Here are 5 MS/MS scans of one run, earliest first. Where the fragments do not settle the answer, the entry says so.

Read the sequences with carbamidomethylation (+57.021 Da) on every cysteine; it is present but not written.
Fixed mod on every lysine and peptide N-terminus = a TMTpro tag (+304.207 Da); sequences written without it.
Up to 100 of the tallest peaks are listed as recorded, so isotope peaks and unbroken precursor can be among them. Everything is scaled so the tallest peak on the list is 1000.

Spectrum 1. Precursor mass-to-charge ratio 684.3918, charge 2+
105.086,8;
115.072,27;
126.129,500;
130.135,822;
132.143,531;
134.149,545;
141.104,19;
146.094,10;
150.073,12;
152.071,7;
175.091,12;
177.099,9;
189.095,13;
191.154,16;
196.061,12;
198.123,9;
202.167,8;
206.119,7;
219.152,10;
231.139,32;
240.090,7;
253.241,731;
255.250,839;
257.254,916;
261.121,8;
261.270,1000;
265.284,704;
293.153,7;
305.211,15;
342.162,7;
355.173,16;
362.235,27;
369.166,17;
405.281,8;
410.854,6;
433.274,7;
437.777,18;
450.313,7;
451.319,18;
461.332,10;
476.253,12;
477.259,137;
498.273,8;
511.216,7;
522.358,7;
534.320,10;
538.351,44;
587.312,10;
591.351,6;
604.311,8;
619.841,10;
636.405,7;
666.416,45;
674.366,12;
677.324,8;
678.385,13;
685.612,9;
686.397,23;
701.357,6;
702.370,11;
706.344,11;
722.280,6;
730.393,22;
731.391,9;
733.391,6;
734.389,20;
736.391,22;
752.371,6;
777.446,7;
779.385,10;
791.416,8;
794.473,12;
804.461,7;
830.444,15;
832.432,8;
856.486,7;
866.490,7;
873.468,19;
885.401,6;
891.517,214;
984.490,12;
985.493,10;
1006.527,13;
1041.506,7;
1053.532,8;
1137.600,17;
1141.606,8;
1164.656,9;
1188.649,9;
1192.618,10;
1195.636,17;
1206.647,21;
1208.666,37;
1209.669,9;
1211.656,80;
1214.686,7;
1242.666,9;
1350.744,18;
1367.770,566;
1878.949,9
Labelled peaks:
- 451.319: y1 +K
- 538.351: y2 +S
- 666.416: y3 +Q
- 794.473: y4 +Q
- 891.517: y5 +P
- 1006.527: y6 +D
- 362.235: b1 +G
- 477.259: b2 +D
- 702.370: b4 +PQ
- 830.444: b5 +Q
- 777.446: y4-NH3
- 1367.770: precursor
- 305.211: tag ion
- 126.129: tag reporter
- 130.135: tag reporter
- 132.143: tag reporter
- 134.149: tag reporter
Best candidate: GDPQQSK (0.85)
Modifications: only the fixed ones | Monoisotopic mass: 1366.7702 Da | Error: -0.8 ppm | Order not shown by the fragments: none

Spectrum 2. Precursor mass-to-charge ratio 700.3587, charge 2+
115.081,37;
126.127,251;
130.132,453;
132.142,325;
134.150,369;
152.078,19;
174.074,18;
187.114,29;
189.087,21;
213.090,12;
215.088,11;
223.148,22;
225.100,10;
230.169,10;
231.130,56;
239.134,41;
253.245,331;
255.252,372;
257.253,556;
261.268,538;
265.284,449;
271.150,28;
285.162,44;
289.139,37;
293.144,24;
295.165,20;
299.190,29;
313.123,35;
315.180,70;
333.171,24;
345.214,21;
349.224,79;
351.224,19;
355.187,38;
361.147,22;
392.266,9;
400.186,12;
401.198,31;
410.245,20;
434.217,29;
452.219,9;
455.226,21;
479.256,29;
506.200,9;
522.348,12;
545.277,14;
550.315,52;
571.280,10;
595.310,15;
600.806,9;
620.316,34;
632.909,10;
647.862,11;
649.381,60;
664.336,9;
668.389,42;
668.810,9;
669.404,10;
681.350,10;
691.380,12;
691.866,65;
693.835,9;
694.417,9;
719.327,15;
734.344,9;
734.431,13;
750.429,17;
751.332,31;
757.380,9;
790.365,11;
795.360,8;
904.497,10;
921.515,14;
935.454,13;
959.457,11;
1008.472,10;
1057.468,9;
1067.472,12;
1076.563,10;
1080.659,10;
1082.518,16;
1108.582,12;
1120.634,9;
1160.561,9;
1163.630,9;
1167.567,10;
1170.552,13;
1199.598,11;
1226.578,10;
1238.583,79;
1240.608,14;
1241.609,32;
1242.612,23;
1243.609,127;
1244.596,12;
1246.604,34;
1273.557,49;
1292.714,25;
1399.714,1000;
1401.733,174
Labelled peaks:
- 434.217: y3 +QMR
- 751.332: y6 +TSE
- 1008.472: y9 +SAV
- 550.315: b3 +SSA
- 649.381: b4 +V
- 750.429: b5 +T
- 452.219: y8-H2O 2+
- 1399.714: precursor
- 126.127: tag reporter
- 130.132: tag reporter
- 132.142: tag reporter
- 134.150: tag reporter
Best candidate: SSAVTSEQMR (0.35)

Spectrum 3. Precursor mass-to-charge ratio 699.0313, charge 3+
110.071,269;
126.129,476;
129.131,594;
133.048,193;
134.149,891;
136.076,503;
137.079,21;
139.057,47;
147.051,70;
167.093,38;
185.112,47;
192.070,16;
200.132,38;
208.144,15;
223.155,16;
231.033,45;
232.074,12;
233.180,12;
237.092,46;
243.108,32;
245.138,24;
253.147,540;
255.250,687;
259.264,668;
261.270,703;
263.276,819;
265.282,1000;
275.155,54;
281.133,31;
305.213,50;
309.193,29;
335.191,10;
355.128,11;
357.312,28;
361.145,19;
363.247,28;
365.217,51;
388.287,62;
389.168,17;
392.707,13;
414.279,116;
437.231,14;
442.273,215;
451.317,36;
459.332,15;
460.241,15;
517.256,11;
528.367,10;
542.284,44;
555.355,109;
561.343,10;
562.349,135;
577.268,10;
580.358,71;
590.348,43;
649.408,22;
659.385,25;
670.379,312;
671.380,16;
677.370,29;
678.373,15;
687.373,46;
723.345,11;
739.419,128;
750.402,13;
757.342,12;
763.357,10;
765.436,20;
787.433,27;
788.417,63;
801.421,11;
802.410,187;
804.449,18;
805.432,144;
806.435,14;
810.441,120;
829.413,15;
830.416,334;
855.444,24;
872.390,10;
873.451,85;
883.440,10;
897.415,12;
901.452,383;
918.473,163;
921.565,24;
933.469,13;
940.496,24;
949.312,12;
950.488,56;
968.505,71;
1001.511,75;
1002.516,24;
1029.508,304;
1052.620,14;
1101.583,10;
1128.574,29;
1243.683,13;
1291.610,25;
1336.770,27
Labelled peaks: no assignments
Best candidate: unidentified

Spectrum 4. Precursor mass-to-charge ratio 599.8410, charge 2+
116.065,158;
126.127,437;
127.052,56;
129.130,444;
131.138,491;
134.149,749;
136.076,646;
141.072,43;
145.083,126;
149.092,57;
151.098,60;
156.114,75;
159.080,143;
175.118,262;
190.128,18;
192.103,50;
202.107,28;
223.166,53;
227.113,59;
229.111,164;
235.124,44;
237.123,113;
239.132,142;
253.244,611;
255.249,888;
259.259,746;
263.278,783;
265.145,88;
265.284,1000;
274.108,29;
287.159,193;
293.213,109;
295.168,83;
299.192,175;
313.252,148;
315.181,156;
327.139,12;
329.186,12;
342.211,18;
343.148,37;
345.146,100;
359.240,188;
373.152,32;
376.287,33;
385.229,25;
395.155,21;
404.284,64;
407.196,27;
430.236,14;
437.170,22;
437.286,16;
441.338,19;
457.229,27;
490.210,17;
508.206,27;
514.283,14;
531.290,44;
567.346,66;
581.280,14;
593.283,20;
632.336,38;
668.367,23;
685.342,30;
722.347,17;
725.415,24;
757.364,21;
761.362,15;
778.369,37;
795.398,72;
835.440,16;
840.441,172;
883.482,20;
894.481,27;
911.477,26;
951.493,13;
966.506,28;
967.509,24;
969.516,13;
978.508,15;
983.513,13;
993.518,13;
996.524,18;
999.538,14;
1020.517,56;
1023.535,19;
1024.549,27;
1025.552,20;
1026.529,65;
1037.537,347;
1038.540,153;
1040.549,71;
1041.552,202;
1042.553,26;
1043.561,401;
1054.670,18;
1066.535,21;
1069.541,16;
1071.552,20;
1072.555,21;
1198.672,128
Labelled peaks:
- 175.118: y1 +R
- 359.240: y3 +AL
- 531.290: y5 +GD
- 632.336: y6 +T
- 795.398: y7 +Y
- 404.284: b1 +V
- 567.346: b2 +Y
- 725.415: b4 +TG
- 840.441: b5 +D
- 911.477: b6 +A
- 342.211: y3-NH3
- 778.369: y7-NH3
- 376.287: a1
- 883.482: a6
- 1198.672: precursor
- 136.076: imm. Y
- 126.127: tag reporter
- 129.130: tag reporter
- 131.138: tag reporter
- 134.149: tag reporter
Best candidate: VYTGDALR (0.90)
Modifications: only the fixed ones | Monoisotopic mass: 1197.6678 Da | Error: -0.3 ppm | Order not shown by the fragments: none

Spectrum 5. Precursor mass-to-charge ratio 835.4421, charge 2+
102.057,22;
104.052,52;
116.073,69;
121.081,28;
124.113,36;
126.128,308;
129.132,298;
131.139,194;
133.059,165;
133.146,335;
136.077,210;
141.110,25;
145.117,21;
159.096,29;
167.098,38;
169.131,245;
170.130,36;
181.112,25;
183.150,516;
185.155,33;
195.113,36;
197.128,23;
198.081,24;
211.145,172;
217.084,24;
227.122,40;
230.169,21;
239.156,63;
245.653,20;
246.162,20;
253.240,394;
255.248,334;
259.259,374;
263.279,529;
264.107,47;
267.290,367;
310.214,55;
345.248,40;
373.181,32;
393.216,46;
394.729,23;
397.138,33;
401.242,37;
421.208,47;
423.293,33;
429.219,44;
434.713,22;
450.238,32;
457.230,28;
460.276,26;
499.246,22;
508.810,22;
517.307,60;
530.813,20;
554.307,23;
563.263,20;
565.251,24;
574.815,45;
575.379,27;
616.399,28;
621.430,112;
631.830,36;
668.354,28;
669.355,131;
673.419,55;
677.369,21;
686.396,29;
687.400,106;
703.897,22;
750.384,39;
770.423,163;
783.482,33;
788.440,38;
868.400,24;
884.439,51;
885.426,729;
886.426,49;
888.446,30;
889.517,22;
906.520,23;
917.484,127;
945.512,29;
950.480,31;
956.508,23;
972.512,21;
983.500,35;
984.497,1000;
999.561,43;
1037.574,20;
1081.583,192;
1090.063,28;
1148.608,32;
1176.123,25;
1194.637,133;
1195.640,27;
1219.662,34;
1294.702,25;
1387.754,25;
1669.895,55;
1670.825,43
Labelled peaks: no assignments
Best candidate: unidentified

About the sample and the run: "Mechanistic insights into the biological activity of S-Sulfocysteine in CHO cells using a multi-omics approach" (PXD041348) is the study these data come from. Species of origin: Cricetulus griseus. Sample details: run type: fraction series; strain: CHO-K1 GS; material: cells; extract: tryptic peptides, high pH reversed-phase fraction; fraction: fraction 2. Enzyme used for proteolysis: trypsin. Spectra were acquired on timsTOF Pro.